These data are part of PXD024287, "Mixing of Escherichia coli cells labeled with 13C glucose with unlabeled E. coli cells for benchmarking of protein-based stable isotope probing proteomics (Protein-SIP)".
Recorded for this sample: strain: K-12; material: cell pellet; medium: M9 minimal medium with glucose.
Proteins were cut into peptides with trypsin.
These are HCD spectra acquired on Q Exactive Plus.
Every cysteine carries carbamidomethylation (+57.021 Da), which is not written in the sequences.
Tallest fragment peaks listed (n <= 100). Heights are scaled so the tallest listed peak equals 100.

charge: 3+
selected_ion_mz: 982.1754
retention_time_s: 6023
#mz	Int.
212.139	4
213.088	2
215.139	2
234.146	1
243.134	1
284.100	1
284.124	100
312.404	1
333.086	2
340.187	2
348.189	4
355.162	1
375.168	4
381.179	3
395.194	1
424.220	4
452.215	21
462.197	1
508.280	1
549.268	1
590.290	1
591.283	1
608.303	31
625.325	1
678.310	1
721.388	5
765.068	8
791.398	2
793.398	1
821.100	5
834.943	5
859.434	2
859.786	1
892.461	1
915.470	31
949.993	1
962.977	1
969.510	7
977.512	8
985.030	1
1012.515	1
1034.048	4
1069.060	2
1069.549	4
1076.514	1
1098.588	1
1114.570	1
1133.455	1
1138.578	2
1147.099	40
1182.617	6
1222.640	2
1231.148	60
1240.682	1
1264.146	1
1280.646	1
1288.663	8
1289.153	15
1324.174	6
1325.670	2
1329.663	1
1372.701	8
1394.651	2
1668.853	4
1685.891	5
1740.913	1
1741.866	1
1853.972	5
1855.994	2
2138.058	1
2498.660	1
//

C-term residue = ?
The residue is lysine (K).

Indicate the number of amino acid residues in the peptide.
27 residues long.

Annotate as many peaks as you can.
y2: 234.146
y3: 348.189
y5: 608.303
y6: 721.388
y9: 1114.570
y14: 1668.853
y14^2+: 834.943
y15^2+: 892.461
y17^2+: 977.512
y18^2+: 1034.048
y19^2+: 1098.588
y20^2+: 1147.099
y21^2+: 1182.617
y22^2+: 1231.148
y23^2+: 1288.663
y24^2+: 1324.174
y25^2+: 1372.701
y25^3+: 915.470
b17^2+: 859.434
y5-H2O: 590.290
y5-NH3: 591.283
y9-NH3^2+: 549.268
y20-NH3^2+: 1138.578
y22-NH3^2+: 1222.640
int DP: 213.088
int EL-CO: 215.139
int EL: 243.134
int PAD: 284.124
int PEL: 340.187
int ADPA: 355.162
int PYN: 375.168
int PADP: 381.179
int PAPE: 395.194
int PADPA: 452.215
int PYNS: 462.197
int PAPEL: 508.280
y23^2+ isotope: 1289.153

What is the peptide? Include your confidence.
SIPADPAPELGLDTSRPIMYVLPYNSK
Probability: 99%
Close rivals: n/a